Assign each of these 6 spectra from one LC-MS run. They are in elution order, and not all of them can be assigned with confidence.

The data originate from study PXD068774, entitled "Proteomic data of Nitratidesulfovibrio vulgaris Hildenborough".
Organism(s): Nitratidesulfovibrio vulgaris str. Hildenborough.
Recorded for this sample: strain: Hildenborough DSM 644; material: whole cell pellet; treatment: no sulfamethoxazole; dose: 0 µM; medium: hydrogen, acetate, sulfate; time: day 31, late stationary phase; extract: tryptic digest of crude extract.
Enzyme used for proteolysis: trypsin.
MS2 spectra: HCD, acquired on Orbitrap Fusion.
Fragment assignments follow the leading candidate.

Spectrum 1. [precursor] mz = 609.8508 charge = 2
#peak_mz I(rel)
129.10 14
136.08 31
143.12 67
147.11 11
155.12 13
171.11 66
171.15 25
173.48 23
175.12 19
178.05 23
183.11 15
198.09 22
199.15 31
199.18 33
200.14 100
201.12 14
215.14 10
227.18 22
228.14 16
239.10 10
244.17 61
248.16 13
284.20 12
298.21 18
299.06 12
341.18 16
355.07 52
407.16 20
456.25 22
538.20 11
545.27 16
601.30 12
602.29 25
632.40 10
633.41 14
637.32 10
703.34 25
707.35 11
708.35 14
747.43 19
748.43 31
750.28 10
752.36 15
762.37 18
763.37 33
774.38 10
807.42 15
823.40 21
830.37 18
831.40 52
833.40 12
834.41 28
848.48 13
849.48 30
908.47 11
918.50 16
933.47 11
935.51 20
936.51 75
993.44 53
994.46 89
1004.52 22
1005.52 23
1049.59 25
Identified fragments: 147.11 -> y(1), 248.16 -> y(2), 632.40 -> y(6), 747.43 -> y(7), 848.48 -> y(8), 935.51 -> y(9), 171.11 -> b(2), 284.20 -> b(3), 129.10 -> y(1)-H2O, 143.12 -> a(2)
Candidate peptides:
1. AVISTN[+0.9840]GTLITK: 90%

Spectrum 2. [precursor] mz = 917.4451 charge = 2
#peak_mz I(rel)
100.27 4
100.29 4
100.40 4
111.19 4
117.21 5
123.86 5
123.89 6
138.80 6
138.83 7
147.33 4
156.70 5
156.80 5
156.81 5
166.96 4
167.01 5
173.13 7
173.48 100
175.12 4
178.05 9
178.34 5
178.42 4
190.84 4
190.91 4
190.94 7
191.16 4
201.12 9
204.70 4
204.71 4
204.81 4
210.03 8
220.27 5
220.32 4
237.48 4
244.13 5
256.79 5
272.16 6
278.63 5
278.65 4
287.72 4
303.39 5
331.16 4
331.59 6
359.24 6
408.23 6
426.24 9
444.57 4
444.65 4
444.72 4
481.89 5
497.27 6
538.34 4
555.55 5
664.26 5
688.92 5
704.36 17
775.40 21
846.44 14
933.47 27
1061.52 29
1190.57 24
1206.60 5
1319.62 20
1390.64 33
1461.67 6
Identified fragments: 175.12 -> y(1), 359.24 -> y(3), 704.36 -> y(6), 775.40 -> y(7), 846.44 -> y(8), 933.47 -> y(9), 1061.52 -> y(10), 1190.57 -> y(11), 1319.62 -> y(12), 1390.64 -> y(13), 201.12 -> b(2), 272.16 -> b(3), 426.24 -> b(5)-H2O, 497.27 -> b(6)-H2O, 173.13 -> a(2), 244.13 -> internal-ATA
Candidate peptides:
1. SIATAAEEQSAASEQ[+0.9840]IAR: 95%

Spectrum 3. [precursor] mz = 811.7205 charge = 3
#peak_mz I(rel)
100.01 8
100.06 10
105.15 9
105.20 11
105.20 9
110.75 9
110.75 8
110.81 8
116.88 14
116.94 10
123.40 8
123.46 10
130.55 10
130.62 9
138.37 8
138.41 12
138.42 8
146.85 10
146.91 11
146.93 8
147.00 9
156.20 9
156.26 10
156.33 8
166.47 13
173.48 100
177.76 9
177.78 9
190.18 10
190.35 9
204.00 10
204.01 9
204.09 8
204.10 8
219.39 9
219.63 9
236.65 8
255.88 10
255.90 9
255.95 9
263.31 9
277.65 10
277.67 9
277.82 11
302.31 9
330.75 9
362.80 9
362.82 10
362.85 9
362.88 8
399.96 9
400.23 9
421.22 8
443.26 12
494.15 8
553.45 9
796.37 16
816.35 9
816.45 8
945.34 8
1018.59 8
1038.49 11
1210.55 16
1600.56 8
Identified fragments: 796.37 -> y(8), 1210.55 -> y(12), 1038.49 -> b(11)
Candidate peptides:
1. LDQPQADAAGALAPSTEPGHDGASR via the M+1 peak: 60%

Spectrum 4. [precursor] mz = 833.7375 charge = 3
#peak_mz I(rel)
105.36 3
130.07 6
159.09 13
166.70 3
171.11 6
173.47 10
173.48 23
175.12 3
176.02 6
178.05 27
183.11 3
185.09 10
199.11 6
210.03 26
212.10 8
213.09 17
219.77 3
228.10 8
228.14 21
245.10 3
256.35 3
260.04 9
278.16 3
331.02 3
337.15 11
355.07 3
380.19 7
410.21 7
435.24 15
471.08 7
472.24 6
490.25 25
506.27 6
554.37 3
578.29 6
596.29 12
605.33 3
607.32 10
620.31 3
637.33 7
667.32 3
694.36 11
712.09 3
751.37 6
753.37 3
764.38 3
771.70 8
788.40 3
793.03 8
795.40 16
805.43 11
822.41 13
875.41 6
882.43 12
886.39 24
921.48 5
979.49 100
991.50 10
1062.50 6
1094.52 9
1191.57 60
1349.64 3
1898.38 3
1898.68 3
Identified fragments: 175.12 -> y(1), 435.24 -> y(3), 506.27 -> y(4), 607.32 -> y(5), 694.36 -> y(6), 795.40 -> y(7), 882.43 -> y(8), 979.49 -> y(9), 490.25 -> y(9)^2, 1094.52 -> y(10), 1191.57 -> y(11), 596.29 -> y(11)^2, 1349.64 -> y(13), 228.14 -> b(2), 637.33 -> b(6), 805.43 -> b(8), 991.50 -> b(9), 620.31 -> b(6)-NH3, 788.40 -> b(8)-NH3, 171.11 -> internal-PT-CO, 185.09 -> internal-PS, 199.11 -> internal-PT, 212.10 -> internal-NP, 213.09 -> internal-PD, 380.19 -> internal-PNPA, 410.21 -> internal-NPTP, 578.29 -> internal-PTPNPA, 667.32 -> internal-PNPAWT, 159.09 -> W immonium
Candidate peptides:
1. LNPTPNPAWTGSAPDPSTSTAPYR via the M+1 peak: 99%

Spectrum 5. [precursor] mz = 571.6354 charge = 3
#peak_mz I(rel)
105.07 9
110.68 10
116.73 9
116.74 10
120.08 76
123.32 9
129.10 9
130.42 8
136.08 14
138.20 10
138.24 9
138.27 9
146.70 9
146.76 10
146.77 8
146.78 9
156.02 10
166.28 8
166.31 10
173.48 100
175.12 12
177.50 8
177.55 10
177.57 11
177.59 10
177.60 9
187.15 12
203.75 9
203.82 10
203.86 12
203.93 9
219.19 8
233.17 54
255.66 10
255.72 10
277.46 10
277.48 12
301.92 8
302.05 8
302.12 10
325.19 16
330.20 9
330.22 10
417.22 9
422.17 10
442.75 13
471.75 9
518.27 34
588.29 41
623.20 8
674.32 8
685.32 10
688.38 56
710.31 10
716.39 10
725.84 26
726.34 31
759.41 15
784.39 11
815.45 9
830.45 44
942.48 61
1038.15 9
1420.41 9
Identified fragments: 175.12 -> y(1), 417.22 -> y(3), 518.27 -> y(4), 688.38 -> y(6), 759.41 -> y(7), 830.45 -> y(8), 685.32 -> b(8), 784.39 -> b(9)
Candidate peptides:
1. EAGIGAADVVAAGITNQR: 90%

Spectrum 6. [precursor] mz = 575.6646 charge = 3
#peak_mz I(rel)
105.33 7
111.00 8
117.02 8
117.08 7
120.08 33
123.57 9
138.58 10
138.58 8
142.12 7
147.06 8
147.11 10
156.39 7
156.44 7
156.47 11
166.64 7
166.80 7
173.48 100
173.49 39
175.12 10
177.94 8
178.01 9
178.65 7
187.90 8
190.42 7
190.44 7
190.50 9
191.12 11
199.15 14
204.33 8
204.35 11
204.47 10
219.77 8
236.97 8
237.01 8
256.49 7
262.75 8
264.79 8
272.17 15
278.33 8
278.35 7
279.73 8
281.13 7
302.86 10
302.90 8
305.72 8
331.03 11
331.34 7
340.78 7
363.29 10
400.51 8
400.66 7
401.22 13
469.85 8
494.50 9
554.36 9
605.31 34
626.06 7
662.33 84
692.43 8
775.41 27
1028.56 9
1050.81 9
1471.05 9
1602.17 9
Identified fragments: 175.12 -> y(1), 401.22 -> y(3), 605.31 -> y(5), 662.33 -> y(6), 775.41 -> y(7), 1028.56 -> y(10), 199.15 -> b(2), 554.36 -> b(5), 120.08 -> F immonium
Candidate peptides:
1. VVLLEAAPGVLGGFPER via the M+1 peak: 98%